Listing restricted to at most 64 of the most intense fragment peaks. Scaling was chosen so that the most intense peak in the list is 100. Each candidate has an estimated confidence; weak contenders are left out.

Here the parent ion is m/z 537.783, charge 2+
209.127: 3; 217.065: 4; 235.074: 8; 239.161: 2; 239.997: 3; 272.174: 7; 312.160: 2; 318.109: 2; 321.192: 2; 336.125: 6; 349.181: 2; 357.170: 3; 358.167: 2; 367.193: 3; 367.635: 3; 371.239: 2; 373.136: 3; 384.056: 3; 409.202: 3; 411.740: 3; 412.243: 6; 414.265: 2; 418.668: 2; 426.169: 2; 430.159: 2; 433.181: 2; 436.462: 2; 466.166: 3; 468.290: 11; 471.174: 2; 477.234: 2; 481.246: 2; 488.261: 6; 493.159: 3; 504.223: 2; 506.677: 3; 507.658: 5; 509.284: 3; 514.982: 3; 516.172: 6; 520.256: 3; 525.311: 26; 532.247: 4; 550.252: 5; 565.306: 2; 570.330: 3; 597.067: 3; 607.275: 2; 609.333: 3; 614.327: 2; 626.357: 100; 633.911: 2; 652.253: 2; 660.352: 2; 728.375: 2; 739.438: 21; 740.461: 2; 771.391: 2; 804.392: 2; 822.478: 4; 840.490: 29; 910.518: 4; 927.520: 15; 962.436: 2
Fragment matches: y2 at 272.174, y3 at 371.239, y4 at 468.290, y5 at 525.311, y6 at 626.357, y7 at 739.438, y8 at 840.490, y9 at 927.520, b2 at 235.074, b3 at 336.125, b5 at 550.252, b6 at 607.275, y6-NH3 at 609.333, y8-H2O at 822.478, y8-H2O++ at 411.740, y8-NH3++ at 412.243, b2-H2O at 217.065, b3-H2O at 318.109, b5-H2O at 532.247
Best candidate: M[Oxidation]STITGPVPR
Match confidence: 99%
Formula: C45H79N13O15S | Calculated mass: 1073.5539 Da | Share of listed intensity explained: 68% | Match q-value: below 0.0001 | Source protein: Fibrinogen alpha chain (FGA, P02672) | Organism: Bos taurus | Measured neutral mass: 1073.551 Da

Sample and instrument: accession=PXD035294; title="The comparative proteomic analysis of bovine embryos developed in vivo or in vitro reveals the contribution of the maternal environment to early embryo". In terms of species, the sample is from Bos taurus. The study compares the proteome of bovine embryos developed in vivo (recovered from superovulated, inseminated donors) with embryos produced in vitro, to assess the maternal contribution to early development. Pools of 4 grade-1 embryos at five stages (4-6 cell, 8-12 cell, morula, compact morula, blastocyst) were analysed by label-free quantitative nanoLC-MS/MS, with 3-4 pools per origin and stage. Digestion enzyme: trypsin. The instrument was timsTOF.